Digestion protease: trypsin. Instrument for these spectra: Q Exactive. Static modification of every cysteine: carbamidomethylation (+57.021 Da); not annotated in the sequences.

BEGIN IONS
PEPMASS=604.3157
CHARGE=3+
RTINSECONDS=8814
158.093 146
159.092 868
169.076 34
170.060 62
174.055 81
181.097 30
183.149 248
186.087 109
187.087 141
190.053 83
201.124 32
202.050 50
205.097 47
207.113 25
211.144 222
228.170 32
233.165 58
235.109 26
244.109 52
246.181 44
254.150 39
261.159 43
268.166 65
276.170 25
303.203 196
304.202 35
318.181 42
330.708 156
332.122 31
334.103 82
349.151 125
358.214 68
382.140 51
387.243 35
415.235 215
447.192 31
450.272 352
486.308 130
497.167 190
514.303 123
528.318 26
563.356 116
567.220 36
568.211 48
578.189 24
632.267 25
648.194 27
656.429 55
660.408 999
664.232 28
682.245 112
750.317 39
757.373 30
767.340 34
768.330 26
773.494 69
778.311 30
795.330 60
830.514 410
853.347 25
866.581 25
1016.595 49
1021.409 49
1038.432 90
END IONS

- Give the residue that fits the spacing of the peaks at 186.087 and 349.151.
  Spacing 163.064 -> tyrosine (Y), residue mass 163.063.

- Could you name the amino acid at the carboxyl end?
  Lysine, written K.

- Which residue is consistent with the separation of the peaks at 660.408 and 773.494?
  A gap of 113.086 fits leucine or isoleucine (L/I), residue mass 113.084.

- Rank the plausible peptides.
  NAYW[+31.9898]DLWGLPLFGVK, probability 0.90

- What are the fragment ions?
  158.09 → a2
159.09 → imm. W
183.15 → internal-LP-CO
186.09 → b2
205.10 → internal-FG
207.11 → internal-AY-CO
211.14 → internal-LP
228.17 → y2-H2O
233.17 → internal-LF-CO
235.11 → internal-AY
244.11 → internal-WG
246.18 → y2
261.16 → internal-LF
268.17 → internal-GLP
303.20 → y3
318.18 → internal-LFG
330.71 → y6^2+
332.12 → b3-NH3
334.10 → internal-W[+31.9898]D
349.15 → b3
358.21 → internal-PLF
382.14 → internal-YW[+31.9898]
415.24 → internal-PLFG
450.27 → y4
497.17 → internal-YW[+31.9898]D
514.30 → internal-PLFGV
563.36 → y5
567.22 → b4
660.41 → y6
664.23 → b5-H2O
682.25 → b5
767.34 → a6
773.49 → y7
778.31 → b6-NH3
795.33 → b6
830.51 → y8
1016.60 → y9
1021.41 → b8-NH3
1038.43 → b8

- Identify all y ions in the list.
  y2, y3, y4, y5, y6, y7, y8 and y9.

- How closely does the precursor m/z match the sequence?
  That is an error of +9.0 ppm, since the calculated m/z is 604.3103.